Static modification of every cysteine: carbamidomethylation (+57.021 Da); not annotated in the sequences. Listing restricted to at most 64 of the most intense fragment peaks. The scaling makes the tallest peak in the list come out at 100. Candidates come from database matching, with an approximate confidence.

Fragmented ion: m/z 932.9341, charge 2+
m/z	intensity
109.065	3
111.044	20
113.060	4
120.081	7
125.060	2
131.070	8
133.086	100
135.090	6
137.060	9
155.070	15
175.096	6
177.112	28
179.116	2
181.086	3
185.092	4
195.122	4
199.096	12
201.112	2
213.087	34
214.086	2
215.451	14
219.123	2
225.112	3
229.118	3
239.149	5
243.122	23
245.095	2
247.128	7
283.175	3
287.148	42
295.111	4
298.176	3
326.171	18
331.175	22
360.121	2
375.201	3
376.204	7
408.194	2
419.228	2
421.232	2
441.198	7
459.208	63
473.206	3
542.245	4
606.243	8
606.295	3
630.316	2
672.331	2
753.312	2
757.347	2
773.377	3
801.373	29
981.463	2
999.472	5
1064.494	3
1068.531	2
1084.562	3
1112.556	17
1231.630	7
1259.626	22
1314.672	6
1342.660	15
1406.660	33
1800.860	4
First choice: GIDRETEPTLFM(+15.99)PDLD (prob. 0.90)
Chemical formula: C80H125N19O30S
Monoisotopic mass: 1863.8560 Da
Mass error: -1.3 ppm
Share of listed intensity explained: 40%
Precursor neutral mass: 1863.854 Da
Peaks accounted for: 459.208 -> y4, 1406.660 -> b12, 801.373 -> b7, 1259.626 -> b11, 326.171 -> internal PDL, 1112.556 -> b10, 1342.660 -> b12-CH4SO, 606.243 -> y5, 247.128 -> y2, 1231.630 -> a11, 120.081 -> immonium F, 441.198 -> y4-H2O, 999.472 -> b9, 542.245 -> y5-CH4SO, 606.295 -> internal PTLFM(+15.99), 773.377 -> a7, 473.206 -> internal M(+15.99)PDL, 1084.562 -> a10, 1064.494 -> y9, 229.118 -> y2-H2O, 408.194 -> internal LFM(+15.99), 360.121 -> internal M(+15.99)PD, 981.463 -> b9-H2O, 630.316 -> b11 2+, 672.331 -> b6, 753.312 -> y6

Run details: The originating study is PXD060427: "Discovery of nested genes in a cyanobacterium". Sample: Synechocystis sp. PCC 6803. High-density culture, rhamnose induction 24 h, bead lysis, DDM solubilisation, anti-FLAG M2 co-IP, FLAG peptide elution; Lys-C/trypsin digestion, StageTip cleanup; EASY-nLC 1200 C18 36 min gradient, Q Exactive HF DDA top7 HCD. Recorded for this sample: strain: PCC 6803; material: cells; genotype: wild type with plasmid pVZ322S expressing Slr1079-3xFLAG; treatment: bait: Slr1079-3xFLAG; time: 24 h after rhamnose induction; medium: CD medium (high-density cultivation); extract: anti-FLAG co-immunoprecipitation eluate. Peptides were produced with trypsin as the protease. Instrument of acquisition: Q Exactive HF. Fragment peaks have been charge-reduced to 1+ wherever their charge could be determined.